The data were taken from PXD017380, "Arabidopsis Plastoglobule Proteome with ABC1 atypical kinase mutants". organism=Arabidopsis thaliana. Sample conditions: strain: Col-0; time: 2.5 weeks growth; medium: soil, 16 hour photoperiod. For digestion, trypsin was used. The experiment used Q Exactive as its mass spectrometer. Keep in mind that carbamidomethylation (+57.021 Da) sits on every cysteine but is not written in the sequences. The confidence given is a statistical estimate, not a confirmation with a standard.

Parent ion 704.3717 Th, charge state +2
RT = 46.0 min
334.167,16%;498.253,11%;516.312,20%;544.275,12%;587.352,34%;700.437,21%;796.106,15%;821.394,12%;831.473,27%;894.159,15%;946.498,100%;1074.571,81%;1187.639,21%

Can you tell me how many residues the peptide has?
12 residues.

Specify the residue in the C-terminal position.
Arginine, symbol R.

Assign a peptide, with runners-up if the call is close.
GYLQDMLALVER
Probability: 99%

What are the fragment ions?
516.312: y4, 587.352: y5, 700.437: y6, 821.394: b7, 831.473: y7, 946.498: y8, 1074.571: y9, 1187.639: y10

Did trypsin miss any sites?
None.